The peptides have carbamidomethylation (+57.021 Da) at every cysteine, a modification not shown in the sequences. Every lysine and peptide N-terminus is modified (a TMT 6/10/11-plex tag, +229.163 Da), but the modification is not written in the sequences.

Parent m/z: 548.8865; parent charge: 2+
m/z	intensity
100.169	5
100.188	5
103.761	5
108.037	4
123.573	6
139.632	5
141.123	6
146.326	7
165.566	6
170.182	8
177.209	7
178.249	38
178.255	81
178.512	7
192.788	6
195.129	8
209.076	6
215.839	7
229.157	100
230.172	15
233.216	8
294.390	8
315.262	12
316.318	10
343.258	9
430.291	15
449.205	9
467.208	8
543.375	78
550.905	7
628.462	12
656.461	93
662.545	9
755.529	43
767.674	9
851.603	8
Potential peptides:
1) ISLIVIPL: high, 99%
Mods: only the fixed ones
Molecular formula: C51[13C]4H98N9[15N]O12
Theoretical neutral mass: 1095.7470 Da
Matched intensity: 56%
Bond coverage: 6 of 7
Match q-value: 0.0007
Source protein: Pyrimidine-nucleoside phosphorylase (Dhaf_3447, B8FPN3)
Position in protein: 91-98
Species: Desulfitobacterium hafniense
Residues the ladder does not order: P7-L8
Fragment ions: y2 = 229.157 | b4 = 656.461 | b3 = 543.375 | b5 = 755.529 | b2 = 430.291 | cleaved tag = 230.172 | a4 = 628.462 | a1 = 315.262 | b1 = 343.258

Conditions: In terms of species, the sample is from Desulfitobacterium hafniense DCB-2. Experimental condition: strain: DCB-2; material: cells; extract: OFF-Gel peptide fraction; fraction: 06. Protease: trypsin. These are HCD spectra acquired on Orbitrap Fusion Lumos.